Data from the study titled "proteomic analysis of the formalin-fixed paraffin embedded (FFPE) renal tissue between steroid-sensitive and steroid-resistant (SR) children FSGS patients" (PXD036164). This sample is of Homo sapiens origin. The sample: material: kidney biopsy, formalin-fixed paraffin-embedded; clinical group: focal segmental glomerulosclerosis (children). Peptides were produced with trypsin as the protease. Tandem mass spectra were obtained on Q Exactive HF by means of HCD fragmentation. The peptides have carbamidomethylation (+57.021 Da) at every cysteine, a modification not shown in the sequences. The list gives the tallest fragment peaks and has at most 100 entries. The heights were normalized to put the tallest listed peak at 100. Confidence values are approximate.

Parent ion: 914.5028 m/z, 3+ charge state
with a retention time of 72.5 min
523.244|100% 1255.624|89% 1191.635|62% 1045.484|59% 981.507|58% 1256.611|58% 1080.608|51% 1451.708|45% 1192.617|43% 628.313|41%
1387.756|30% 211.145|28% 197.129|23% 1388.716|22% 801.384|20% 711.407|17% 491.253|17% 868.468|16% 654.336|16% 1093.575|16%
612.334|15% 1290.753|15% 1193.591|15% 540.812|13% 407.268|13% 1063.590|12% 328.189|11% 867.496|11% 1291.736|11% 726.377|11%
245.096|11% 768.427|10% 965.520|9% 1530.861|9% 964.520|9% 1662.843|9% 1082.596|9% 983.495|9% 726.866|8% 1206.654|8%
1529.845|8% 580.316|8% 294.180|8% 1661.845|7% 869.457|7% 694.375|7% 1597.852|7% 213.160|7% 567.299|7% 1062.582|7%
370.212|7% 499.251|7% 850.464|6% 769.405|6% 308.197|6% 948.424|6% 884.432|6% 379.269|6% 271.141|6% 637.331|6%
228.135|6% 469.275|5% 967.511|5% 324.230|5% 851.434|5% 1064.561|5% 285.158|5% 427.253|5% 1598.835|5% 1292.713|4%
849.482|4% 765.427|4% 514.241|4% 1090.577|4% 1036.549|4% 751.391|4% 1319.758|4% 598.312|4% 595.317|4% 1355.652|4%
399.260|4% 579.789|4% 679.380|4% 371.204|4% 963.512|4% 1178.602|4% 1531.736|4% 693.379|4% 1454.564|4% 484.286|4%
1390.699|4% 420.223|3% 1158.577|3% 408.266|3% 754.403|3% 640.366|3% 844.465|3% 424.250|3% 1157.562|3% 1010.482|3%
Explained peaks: 420.223 -> y4, 567.299 -> y5 +F, 801.384 -> y7 +FS, 948.424 -> y8 +M[+15.9949], 1045.484 -> y9 +P, 523.244 -> y9(2+), 1158.577 -> y10 +L, 579.789 -> y10(2+), 1255.624 -> y11 +P, 628.313 -> y11(2+), 1451.708 -> y13 +PV, 726.377 -> y13(2+), 1661.845 -> y15 +PI, 213.160 -> b2 +LV, 328.189 -> b3 +D, 427.253 -> b4 +V, 484.286 -> b5 +G, 612.334 -> b6 +Q, 711.407 -> b7 +V, 768.427 -> b8 +G, 867.496 -> b9 +V, 1080.608 -> b11 +NV, 1290.753 -> b13 +PI, 884.432 -> y8-64, 514.241 -> y9-18(2+), 595.317 -> b6-17, 694.375 -> b7-17, 751.391 -> b8-17, 849.482 -> b9-18, 850.464 -> b9-17, 963.512 -> b10-18, 964.520 -> b10-17, 1062.582 -> b11-18, 1063.590 -> b11-17, 399.260 -> a4, 197.129 -> int. VP, 211.145 -> int. PI, 228.135 -> int. QV, 245.096 -> int. PM[+15.9949], 271.141 -> int. GVN, 285.158 -> int. VGQ, 294.180 -> int. PVP, 308.197 -> int. PIP, 370.212 -> int. VGVN, 407.268 -> int. VPIP, 965.520 -> b10-17 13C, 1662.843 -> y15 13C
First choice: LVDVGQVGVNVPIPVPLPM[+15.9949]FSFTGSR
Probability: 0.98
PTMs: oxidation on M19 | Theoretical neutral mass: 2740.4622 Da | Protein match: Methylmalonate-semialdehyde/malonate-semialdehyde dehydrogenase [acylating], mitochondrial (ALDH6A1, Q02252) | Species: Homo sapiens